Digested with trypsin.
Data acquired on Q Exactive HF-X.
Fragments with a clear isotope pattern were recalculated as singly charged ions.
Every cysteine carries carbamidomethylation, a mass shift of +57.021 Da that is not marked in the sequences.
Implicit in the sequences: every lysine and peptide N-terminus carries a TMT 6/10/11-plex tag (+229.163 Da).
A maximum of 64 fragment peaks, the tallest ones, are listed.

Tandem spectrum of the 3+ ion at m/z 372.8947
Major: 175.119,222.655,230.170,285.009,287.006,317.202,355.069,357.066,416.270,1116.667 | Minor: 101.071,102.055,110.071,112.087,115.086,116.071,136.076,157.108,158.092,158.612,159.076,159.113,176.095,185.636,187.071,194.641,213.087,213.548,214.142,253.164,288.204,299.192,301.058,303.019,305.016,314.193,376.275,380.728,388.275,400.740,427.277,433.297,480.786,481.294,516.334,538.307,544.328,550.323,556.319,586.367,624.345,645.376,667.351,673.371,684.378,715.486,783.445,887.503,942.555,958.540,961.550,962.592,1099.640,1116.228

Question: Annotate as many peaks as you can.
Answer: 1116.67 [prec], 175.12 [y1], 222.66 [y3²⁺], 230.17 [tag ion], 317.20 [b1], 416.27 [b2], 544.33 [b3], 427.28 [y3-NH3], 112.09 [Imm-R-NH3], 314.19 [y2-NH3], 673.37 [b4], 556.32 [y4-NH3], 684.38 [y5-NH3], 101.07 [Imm-Q], 388.28 [a2], 102.06 [Imm-E], 158.09 [y1-NH3], 400.74 [y6²⁺], 645.38 [a4], 942.56 [b6], 214.14 [y3-NH3²⁺], 783.45 [y6-NH3], 157.11 [y1-H2O], 516.33 [a3]

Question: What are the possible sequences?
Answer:
  SVQELRR (fairly confident)

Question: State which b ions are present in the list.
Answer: b1, b2, b3, b4 and b6.